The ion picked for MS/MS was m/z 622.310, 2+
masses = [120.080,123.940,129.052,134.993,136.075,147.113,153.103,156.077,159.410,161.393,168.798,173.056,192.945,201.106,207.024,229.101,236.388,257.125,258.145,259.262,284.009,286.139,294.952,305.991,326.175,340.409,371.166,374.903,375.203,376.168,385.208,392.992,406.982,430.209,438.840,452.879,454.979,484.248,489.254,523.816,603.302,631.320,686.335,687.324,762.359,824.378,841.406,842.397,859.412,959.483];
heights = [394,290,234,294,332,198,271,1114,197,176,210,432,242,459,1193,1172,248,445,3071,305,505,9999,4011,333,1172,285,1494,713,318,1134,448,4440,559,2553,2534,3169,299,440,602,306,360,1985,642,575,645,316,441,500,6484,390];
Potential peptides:
- DGLVPMFINTH 0.99
Modifications: none; Chemical formula: C56H86N14O16S; Monoisotopic mass: 1242.6067 Da; Intensity explained: 57%; Backbone bonds with an ion: 9 of 10; Organism: Homo sapiens; Measured neutral mass: 1242.605 Da
Interpreted peaks: 120.080 [immonium F], 156.077 [y1], 173.056 [b2], 201.106 [internal PM-28], 229.101 [internal PM], 257.125 [y2], 258.145 [a3], 286.139 [b3], 371.166 [y3], 375.203 [internal FIN], 376.168 [internal PMF], 385.208 [b4], 430.209 [y7(2+)], 484.248 [y4], 489.254 [internal PMFI], 631.320 [y5], 762.359 [y6], 841.406 [y7-18], 859.412 [y7]

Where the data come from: Organism(s): Homo sapiens. Fragmentation technique: HCD.